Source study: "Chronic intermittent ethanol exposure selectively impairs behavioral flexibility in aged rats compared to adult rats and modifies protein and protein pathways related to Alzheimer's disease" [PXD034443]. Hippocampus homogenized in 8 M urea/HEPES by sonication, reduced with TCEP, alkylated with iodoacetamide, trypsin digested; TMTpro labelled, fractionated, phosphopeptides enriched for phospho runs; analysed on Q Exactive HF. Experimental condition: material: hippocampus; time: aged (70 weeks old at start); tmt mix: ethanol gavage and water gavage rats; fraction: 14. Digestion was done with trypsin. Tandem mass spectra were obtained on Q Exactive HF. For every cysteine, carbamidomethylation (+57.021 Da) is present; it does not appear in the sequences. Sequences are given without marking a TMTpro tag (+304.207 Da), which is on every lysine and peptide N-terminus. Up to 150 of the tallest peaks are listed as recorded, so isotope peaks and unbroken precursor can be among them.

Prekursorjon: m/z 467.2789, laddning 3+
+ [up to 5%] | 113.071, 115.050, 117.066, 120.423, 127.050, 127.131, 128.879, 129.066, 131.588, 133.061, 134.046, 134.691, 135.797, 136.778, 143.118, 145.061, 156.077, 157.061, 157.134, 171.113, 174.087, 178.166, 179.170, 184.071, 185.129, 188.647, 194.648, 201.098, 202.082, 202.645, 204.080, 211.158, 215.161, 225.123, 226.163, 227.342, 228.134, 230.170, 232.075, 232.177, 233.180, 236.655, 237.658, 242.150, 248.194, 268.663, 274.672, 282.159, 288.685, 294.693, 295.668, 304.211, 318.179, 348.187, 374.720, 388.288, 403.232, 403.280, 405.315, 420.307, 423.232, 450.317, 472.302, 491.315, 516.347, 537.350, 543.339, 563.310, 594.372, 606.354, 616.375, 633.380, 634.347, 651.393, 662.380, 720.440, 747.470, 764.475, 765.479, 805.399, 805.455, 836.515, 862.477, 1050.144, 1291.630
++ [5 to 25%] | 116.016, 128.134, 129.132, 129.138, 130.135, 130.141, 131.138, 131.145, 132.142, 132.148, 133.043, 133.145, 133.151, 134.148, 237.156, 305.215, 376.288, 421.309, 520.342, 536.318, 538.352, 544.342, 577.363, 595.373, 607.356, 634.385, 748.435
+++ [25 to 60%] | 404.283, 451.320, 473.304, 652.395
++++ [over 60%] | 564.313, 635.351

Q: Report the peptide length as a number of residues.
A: It has 8 residues.

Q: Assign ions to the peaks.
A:
- y1, 451.32
- y1++, 226.16
- y2, 538.35
- y3, 595.37
- y4, 652.40
- y5, 765.48
- y6, 836.52
- b1, 404.28
- b2, 564.31
- b3, 635.35
- b4, 748.44
- b5, 805.46
- b6, 862.48
- y2-H2O, 520.34
- y3-H2O, 577.36
- y4-H2O, 634.39
- y5-H2O, 747.47
- a1, 376.29
- a2, 536.32
- a3, 607.36
- a4, 720.44
- int GG, 115.05
- int GS-CO, 117.07
- int GS-H2O, 127.05
- int LG-CO, 143.12
- int GS, 145.06
- int AL-CO, 157.13
- int LG, 171.11
- int GGS-H2O, 184.07
- int AL, 185.13
- int GGS, 202.08
- int CA-CO, 204.08
- int LGG, 228.13
- int CA, 232.08
- int ALG, 242.15
- immonium C(cam), 133.04
- whole tag, 305.22
- reporter, 127.13
- reporter, 128.13
- reporter, 129.13
- reporter, 129.14
- reporter, 130.14
- reporter, 130.14
- reporter, 131.14
- reporter, 131.15
- reporter, 132.14
- reporter, 132.15
- reporter, 133.15
- reporter, 133.15
- reporter, 134.15

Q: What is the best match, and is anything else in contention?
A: VCALGGSK
ID confidence: 99%